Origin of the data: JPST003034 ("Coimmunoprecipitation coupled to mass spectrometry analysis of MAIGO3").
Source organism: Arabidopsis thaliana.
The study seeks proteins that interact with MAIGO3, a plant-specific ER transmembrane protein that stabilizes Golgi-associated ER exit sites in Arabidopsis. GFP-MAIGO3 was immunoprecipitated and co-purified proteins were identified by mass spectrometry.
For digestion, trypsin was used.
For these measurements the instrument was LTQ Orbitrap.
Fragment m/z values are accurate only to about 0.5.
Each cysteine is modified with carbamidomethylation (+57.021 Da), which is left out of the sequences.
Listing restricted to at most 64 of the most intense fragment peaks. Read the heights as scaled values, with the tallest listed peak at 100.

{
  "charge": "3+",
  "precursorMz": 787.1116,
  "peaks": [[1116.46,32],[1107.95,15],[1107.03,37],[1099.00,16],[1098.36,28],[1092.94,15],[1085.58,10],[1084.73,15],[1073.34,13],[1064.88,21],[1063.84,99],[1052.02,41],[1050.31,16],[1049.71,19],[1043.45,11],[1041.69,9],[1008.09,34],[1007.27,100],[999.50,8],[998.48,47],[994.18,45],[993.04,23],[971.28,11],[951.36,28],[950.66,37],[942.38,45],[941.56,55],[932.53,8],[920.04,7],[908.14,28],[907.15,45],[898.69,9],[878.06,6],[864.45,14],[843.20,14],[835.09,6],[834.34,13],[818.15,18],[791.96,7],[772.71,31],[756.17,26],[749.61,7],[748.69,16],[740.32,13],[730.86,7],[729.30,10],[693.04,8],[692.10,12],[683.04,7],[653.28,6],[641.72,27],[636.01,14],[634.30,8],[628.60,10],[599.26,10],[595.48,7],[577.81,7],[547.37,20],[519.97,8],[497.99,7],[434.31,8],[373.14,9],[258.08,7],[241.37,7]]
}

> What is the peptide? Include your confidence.
1. TRDAVLNRLIETLSTESILSK 85%
2. TRDAVINRLIETLSTESILSK 15%

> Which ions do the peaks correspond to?
b2 = 258.08; b3 = 373.14; y5 = 547.37; y11-H2O++ = 595.48; b17+++ = 634.30; b11++ = 641.72; b12-H2O++ = 683.04; b12++ = 692.10; b13++ = 748.69; b14++ = 791.96; y8 = 864.45; b16++ = 907.15; b17-H2O++ = 941.56; b17++ = 950.66; y18++ = 994.18; b18++ = 1007.27; y19++ = 1052.02; b19++ = 1063.84; b20++ = 1107.03

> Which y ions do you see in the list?
y5, y8, y18 and y19.

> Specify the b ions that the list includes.
b2, b3, b11, b12, b13, b14, b16, b17, b18, b19 and b20.

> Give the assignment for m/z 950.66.
m/z 950.66 represents b17++, namely the first 17 residues (TRDAVLNRLIETLSTES), charge 2+.